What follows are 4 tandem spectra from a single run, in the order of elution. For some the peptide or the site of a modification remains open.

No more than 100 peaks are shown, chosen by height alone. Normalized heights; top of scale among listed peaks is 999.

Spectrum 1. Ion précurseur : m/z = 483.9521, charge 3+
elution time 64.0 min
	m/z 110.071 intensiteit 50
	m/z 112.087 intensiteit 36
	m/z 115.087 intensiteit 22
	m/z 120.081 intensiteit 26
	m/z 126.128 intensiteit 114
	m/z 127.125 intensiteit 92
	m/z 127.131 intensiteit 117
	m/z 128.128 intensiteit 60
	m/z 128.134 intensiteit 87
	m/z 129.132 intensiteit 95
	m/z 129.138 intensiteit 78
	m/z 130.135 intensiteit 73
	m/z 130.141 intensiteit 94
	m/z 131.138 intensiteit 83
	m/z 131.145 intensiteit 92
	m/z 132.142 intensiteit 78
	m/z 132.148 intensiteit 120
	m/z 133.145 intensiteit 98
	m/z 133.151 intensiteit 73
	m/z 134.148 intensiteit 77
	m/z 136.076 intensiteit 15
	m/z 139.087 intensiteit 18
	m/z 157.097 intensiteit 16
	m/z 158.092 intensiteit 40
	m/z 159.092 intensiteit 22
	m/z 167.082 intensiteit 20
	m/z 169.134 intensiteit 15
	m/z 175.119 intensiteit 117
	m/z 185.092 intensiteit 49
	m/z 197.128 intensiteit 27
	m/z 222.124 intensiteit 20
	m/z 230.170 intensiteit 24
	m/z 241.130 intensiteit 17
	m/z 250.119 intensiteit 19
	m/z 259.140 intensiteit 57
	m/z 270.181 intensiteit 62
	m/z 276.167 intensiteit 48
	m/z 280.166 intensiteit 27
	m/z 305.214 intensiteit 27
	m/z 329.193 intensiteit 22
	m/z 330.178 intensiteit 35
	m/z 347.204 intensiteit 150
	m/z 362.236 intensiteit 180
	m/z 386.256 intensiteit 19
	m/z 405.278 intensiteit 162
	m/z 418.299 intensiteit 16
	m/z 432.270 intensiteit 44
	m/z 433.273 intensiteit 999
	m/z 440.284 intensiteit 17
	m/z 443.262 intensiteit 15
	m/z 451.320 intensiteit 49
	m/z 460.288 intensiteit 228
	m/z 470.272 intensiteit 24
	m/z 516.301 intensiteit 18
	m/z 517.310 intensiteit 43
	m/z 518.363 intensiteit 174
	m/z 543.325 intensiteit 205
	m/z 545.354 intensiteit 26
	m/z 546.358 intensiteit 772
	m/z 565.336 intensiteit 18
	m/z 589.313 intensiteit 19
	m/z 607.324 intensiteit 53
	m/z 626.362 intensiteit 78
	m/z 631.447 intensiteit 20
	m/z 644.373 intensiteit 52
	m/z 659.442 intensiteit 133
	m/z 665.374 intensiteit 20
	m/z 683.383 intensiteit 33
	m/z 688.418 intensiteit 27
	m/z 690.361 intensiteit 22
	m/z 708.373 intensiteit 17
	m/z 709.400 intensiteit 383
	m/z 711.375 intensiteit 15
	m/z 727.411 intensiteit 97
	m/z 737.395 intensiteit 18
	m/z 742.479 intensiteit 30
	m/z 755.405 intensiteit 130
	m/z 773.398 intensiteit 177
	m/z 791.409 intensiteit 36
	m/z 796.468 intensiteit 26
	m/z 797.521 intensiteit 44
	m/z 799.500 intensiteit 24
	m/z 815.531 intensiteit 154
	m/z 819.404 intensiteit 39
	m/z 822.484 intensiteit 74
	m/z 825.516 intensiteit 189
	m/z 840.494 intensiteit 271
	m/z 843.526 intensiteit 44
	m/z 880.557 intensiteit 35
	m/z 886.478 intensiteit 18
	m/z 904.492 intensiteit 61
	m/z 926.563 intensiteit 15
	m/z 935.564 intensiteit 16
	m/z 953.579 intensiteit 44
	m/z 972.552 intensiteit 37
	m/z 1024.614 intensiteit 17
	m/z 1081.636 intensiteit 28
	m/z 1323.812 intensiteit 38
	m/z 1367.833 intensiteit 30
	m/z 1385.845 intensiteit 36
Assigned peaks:
112.087  R-NH3 immonium
126.128  reporter
127.125  reporter
127.131  reporter
128.128  reporter
128.134  reporter
129.132  reporter
129.138  reporter
130.135  reporter
130.141  reporter
131.138  reporter
131.145  reporter
132.142  reporter
132.148  reporter
133.145  reporter
133.151  reporter
134.148  reporter
157.097  int(T(-18.01)T-CO)
158.092  y1-NH3
167.082  int(T(-18.01)T-H2O)
169.134  int(LT(-18.01)-CO)
175.119  y1
185.092  int(T(-18.01)T)
197.128  int(LT(-18.01))
259.140  y2-NH3
276.167  y2
305.214  tag ion
329.193  y3-H2O
330.178  y3-NH3
347.204  y3
362.236  b1
405.278  a2
433.273  b2
443.262  y4-NH3
460.288  y4
518.363  a3
543.325  y5-CH4SO
546.358  b3
589.313  y5-H2O
607.324  y5
631.447  a4
644.373  y6-CH4SO
659.442  b4
690.361  y6-H2O
708.373  y6
727.411  y7-CH4SO
742.479  b5
773.398  y7-H2O
791.409  y7
815.531  a6
825.516  b6-H2O
840.494  y8-CH4SO
843.526  b6
886.478  y8-H2O
904.492  y8
926.563  b7-CH4SO
953.579  y9-CH4SO
972.552  b7-H2O
1024.614  y10-CH4SO
Match: (+304.21)-GAILT(-18.01)TM(+15.99)LATR
Posterior probability: 0.80
Other possibilities: (+304.21)-GAILTT(-18.01)M(+15.99)LATR (confidence 0.10)
The site of the modification is ambiguous.

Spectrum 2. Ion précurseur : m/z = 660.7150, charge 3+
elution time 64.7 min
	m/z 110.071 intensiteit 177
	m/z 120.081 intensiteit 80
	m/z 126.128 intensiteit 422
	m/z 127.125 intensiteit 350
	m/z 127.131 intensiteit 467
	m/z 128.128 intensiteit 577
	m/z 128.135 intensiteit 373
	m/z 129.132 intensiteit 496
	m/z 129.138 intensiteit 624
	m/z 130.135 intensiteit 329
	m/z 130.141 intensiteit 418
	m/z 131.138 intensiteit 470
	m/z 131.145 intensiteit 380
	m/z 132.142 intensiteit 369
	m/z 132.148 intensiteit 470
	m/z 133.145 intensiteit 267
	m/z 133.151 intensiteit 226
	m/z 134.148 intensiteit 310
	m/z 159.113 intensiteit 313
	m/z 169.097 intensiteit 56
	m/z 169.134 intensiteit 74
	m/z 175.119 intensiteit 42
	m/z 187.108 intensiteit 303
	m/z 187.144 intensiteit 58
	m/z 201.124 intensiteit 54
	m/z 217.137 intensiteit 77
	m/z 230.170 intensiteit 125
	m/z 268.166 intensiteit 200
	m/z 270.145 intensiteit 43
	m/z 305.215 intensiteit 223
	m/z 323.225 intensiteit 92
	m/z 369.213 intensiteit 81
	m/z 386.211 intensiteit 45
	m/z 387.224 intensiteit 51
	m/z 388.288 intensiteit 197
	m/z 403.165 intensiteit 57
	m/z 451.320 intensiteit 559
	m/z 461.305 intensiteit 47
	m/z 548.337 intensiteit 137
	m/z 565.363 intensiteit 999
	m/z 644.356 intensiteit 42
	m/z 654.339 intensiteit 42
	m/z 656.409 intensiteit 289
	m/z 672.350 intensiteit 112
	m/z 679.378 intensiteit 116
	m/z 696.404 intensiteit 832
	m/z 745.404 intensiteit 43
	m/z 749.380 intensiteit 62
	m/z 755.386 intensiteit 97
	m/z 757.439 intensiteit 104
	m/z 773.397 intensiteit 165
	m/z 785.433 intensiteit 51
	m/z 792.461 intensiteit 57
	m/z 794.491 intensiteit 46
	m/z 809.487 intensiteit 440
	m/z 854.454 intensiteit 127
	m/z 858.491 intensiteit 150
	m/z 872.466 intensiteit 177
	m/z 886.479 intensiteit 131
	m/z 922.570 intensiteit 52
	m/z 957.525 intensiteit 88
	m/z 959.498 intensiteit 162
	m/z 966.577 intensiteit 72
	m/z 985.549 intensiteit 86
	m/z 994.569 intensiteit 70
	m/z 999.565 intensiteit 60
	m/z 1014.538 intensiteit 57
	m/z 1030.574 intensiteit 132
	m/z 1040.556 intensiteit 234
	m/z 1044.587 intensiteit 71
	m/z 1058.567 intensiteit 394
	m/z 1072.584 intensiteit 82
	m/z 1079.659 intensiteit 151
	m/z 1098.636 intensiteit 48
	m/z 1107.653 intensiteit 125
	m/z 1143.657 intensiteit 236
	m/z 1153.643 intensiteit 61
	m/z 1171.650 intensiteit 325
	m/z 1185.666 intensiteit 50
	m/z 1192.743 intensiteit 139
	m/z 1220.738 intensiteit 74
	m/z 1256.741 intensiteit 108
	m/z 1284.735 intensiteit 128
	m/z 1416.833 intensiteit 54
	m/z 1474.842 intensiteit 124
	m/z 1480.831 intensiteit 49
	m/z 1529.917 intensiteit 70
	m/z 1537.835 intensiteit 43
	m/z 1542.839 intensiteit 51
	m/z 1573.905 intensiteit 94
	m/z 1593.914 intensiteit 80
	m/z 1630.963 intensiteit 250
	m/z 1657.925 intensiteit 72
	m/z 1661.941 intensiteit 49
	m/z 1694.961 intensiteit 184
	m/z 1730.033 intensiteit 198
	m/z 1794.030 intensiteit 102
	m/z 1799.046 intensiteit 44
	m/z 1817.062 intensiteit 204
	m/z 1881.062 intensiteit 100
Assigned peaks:
126.128  reporter
127.125  reporter
127.131  reporter
128.128  reporter
128.135  reporter
129.132  reporter
129.138  reporter
130.135  reporter
130.141  reporter
131.138  reporter
131.145  reporter
132.142  reporter
132.148  reporter
133.145  reporter
133.151  reporter
134.148  reporter
159.113  a2
169.097  b2-H2O
187.108  b2
201.124  int(VT)
268.166  b3-H2O
305.215  tag ion
369.213  b4-H2O
387.224  b4
403.165  int(P(+15.99)GMT)
451.320  y1
548.337  y2-NH3
565.363  y2
656.409  b6
679.378  y3-NH3
696.404  y3
792.461  y4-NH3
809.487  y4
922.570  y5
957.525  b9
1030.574  a10
1040.556  b10-H2O
1058.567  b10
1143.657  a11
1153.643  b11-H2O
1171.650  b11
1256.741  a12
1284.735  b12
1480.831  y10
1593.914  y11
1694.961  y12
1794.030  y13
1881.062  y14
Match: VSVTIRP(+15.99)GMTLLMNK(+304.21)
Posterior probability: 0.80
Other possibilities: VSVTIRPGM(+15.99)TLLMNK(+304.21) (confidence 0.20)
The site of the modification is ambiguous.

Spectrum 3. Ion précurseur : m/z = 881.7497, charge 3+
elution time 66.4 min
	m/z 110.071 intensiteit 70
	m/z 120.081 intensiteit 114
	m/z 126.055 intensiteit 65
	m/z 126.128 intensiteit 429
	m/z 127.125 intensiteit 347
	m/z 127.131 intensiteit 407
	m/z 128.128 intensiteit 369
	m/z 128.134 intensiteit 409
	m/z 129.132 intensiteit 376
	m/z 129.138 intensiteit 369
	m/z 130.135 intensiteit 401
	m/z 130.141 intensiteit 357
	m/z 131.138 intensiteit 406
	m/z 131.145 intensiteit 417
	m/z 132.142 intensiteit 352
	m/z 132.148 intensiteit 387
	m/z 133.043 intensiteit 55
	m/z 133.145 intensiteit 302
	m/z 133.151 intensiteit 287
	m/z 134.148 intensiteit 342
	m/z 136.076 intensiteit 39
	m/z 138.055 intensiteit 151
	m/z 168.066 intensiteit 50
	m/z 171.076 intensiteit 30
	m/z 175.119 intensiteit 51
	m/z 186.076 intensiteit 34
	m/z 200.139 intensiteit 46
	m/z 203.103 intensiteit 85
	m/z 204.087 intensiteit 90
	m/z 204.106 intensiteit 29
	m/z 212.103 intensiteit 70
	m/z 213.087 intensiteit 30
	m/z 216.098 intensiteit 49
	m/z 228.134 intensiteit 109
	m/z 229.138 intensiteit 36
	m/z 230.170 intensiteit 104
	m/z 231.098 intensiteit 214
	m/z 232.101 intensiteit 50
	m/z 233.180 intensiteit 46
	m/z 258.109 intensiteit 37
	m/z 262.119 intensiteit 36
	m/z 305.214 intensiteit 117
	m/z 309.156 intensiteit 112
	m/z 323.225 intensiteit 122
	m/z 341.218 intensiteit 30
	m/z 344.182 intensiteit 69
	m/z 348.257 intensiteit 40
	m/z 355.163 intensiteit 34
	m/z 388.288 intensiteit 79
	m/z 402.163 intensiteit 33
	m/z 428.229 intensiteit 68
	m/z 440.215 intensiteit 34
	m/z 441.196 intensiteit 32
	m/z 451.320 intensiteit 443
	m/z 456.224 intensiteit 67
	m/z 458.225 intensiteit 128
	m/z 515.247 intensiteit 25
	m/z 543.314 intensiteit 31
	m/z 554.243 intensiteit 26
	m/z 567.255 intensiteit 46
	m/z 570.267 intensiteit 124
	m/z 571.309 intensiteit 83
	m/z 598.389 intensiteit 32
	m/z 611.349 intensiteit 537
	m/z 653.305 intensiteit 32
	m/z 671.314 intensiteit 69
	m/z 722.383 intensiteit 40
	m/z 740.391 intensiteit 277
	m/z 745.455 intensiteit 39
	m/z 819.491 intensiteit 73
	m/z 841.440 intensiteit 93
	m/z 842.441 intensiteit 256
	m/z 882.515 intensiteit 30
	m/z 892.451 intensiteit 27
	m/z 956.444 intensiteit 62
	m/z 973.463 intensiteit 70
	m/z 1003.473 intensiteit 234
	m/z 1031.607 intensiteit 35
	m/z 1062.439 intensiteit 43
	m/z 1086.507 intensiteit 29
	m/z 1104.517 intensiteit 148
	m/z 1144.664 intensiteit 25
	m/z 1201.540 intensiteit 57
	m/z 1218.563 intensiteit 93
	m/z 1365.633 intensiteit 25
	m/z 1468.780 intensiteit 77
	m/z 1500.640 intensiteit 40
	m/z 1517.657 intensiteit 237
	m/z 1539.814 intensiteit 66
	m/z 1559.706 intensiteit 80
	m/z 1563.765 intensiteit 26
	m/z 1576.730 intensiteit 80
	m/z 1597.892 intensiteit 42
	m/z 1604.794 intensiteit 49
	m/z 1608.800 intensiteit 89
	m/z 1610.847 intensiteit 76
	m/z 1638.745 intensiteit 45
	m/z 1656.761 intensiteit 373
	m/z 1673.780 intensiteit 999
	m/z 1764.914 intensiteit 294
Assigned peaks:
120.081  F immonium
126.128  reporter
127.125  reporter
127.131  reporter
128.128  reporter
128.134  reporter
129.132  reporter
129.138  reporter
130.135  reporter
130.141  reporter
131.138  reporter
131.145  reporter
132.142  reporter
132.148  reporter
133.043  C(cam) immonium
133.145  reporter
133.151  reporter
134.148  reporter
203.103  a2
204.106  a2 isotope
213.087  b2-H2O
231.098  b2
232.101  b2 isotope
305.214  tag ion
309.156  int(PPN)
341.218  int(LNL)
344.182  b3
355.163  int(QEP)
402.163  int(GSQE)
440.215  b4-H2O
441.196  b4-NH3
451.320  y1
456.224  int(PPNF)
458.225  b4
543.314  a5
570.267  int(PPNFN)
571.309  b5
611.349  y2
671.314  int(PPNFNT)
722.383  y3-H2O
740.391  y3
841.440  y4
Match: TELNLGSQEPPNFNTC(+57.02)TEC(+57.02)K(+304.21)
Posterior probability: 0.90

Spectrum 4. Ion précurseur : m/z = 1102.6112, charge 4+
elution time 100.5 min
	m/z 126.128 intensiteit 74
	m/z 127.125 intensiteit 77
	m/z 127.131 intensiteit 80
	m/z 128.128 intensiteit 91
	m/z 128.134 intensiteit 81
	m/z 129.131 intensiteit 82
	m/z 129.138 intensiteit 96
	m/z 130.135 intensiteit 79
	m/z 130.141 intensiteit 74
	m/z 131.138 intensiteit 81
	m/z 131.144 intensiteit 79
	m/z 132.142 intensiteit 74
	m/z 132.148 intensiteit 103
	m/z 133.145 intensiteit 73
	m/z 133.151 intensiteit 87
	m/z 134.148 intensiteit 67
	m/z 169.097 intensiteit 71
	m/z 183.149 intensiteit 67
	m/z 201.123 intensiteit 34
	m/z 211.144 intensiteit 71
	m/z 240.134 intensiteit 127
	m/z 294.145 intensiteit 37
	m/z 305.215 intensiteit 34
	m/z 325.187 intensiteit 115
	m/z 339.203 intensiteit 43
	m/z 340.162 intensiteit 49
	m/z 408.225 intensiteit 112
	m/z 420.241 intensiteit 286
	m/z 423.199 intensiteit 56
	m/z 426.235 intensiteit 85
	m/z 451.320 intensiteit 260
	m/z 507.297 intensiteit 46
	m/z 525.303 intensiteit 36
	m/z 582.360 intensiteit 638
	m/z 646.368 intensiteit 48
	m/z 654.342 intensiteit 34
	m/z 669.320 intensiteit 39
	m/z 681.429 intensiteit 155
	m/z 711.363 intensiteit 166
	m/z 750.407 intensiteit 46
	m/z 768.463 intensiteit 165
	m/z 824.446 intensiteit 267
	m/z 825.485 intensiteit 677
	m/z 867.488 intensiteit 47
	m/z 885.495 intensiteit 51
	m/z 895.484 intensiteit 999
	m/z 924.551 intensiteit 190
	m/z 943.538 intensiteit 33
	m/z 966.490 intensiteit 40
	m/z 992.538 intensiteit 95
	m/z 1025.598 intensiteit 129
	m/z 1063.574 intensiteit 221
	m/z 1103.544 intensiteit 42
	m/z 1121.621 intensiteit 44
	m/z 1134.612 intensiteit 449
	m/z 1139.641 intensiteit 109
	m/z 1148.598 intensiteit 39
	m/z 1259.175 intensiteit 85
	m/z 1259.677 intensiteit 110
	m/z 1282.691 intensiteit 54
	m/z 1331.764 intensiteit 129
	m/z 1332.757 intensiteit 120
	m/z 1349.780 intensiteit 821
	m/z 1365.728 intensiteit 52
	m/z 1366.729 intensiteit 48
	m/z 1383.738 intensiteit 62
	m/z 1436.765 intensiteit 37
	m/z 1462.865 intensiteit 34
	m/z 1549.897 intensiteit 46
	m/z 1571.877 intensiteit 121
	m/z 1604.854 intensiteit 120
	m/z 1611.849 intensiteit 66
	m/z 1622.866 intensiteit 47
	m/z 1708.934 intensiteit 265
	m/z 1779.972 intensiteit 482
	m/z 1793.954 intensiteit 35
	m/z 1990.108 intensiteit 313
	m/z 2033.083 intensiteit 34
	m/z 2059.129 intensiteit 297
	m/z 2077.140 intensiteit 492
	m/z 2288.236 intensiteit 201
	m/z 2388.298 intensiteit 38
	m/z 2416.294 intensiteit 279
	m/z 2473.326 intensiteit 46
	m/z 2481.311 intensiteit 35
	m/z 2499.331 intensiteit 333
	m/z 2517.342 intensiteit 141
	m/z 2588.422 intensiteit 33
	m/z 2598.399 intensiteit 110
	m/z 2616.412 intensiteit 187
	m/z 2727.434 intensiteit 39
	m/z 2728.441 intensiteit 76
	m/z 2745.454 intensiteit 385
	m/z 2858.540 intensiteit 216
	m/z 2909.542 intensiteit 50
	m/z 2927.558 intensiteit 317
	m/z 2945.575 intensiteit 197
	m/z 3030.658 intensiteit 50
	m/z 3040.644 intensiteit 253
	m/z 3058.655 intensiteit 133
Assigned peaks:
126.128  reporter
127.125  reporter
127.131  reporter
128.128  reporter
128.134  reporter
129.131  reporter
129.138  reporter
130.135  reporter
130.141  reporter
131.138  reporter
131.144  reporter
132.142  reporter
132.148  reporter
133.145  reporter
133.151  reporter
134.148  reporter
169.097  int(AP)
183.149  int(PL-CO)
201.123  int(LS)
211.144  int(PL)
240.134  int(APA)
305.215  tag ion
325.187  int(PLN)
339.203  int(PLQ)
340.162  int(PNQ)
420.241  b1
426.235  int(PLNT)
451.320  y1
525.303  int(PLNTV)
582.360  y2
646.368  int(PLQVHA)
654.342  b3
669.320  int(PNQTVE)
681.429  y3
711.363  b4
768.463  y4
824.446  b5
825.485  y5
867.488  a6
895.484  b6
924.551  y6
992.538  b7
1025.598  y7
1063.574  b8
1121.621  y8-H2O
1134.612  b9
1139.641  y8
1259.175  b22++
1259.677  b22++ isotope
1331.764  y10-H2O
1332.757  y10-H2O isotope
1349.780  y10
1462.865  y11
1549.897  y12
1571.877  b13
1708.934  b14
1779.972  b15
1990.108  b17
2059.129  b18-H2O
2077.140  b18
2288.236  b20
2388.298  a21
2416.294  b21
2499.331  b22-H2O
2517.342  b22
2588.422  a23
2598.399  b23-H2O
2616.412  b23
2727.434  b24-H2O
2728.441  b24-NH3
2745.454  b24
2858.540  b25
2927.558  b26-H2O
2945.575  b26
3030.658  a27
3040.644  b27-H2O
3058.655  b27
Match: (+304.21)-N(+0.98)SFGLAPAAPLQVHAPLSPNQTVEISLPLNTVGSVMK(+304.21)
Posterior probability: 0.99

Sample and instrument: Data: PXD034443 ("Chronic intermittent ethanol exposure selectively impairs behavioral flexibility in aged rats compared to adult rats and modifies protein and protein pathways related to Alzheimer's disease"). The sample was prepared from Rattus norvegicus. Young adult (8 weeks) and aged (70 weeks) rats received ethanol or water by gavage every other day ten times, then were tested for spatial memory and behavioral flexibility. Hippocampal proteomes and phosphoproteomes were compared between ethanol- and water-treated rats within each age group using TMTpro multiplexing, with one plex per age group fractionated into many runs. The peptides result from digestion with trypsin. The peptides were measured on Q Exactive HF.